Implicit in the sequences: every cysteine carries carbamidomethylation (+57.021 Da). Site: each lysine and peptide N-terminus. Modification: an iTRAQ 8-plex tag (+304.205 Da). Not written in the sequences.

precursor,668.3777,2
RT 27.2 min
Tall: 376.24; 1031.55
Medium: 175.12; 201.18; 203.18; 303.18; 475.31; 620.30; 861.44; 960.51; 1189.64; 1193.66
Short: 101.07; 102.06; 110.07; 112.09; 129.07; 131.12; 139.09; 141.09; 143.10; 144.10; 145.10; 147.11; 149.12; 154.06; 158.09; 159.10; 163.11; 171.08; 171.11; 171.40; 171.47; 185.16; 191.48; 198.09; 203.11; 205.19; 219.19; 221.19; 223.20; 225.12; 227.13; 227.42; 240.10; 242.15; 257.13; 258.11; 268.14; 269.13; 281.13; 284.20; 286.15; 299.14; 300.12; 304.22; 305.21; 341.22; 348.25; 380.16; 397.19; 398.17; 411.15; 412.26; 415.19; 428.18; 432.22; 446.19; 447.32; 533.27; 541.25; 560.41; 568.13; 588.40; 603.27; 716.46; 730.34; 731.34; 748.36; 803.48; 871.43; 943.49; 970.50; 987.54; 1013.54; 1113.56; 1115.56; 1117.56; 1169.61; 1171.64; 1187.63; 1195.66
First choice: AVLQSTEQR, probability 99%
Chemical formula: C49[13C]7H98N17[15N]O19
Calculated monoisotopic mass: 1334.7461 Da
Precursor error: -3.9 ppm
Share of listed intensity explained: 48%
Assigned peaks: 101.07 (imm. Q); 102.06 (imm. E); 112.09 (imm. R-NH3); 158.09 (y1-NH3+); 175.12 (y1+); 240.10 (int EQ-H2O); 242.15 (int LQ); 258.11 (int EQ); 286.15 (y2-NH3+); 303.18 (y2+); 341.22 (int VLQ); 348.25 (a1+); 376.24 (b1+); 415.19 (y3-NH3+); 432.22 (y3+); 446.19 (int QSTE); 447.32 (a2+); 475.31 (b2+); 533.27 (y4+); 560.41 (a3+); 588.40 (b3+); 603.27 (y5-NH3+); 620.30 (y5+); 716.46 (b4+); 730.34 (y6-H2O+); 731.34 (y6-NH3+); 748.36 (y6+); 803.48 (b5+); 861.44 (y7+); 943.49 (y8-NH3+); 960.51 (y8+)

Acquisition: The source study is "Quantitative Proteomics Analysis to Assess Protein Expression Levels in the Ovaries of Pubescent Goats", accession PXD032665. The sample was taken from Capra hircus. Recorded for this sample: strain: Anhui white goat; material: ovary; itraq mix: prepubertal and pubertal ovaries. The peptides result from digestion with trypsin. Note that the instrument was Q Exactive HF.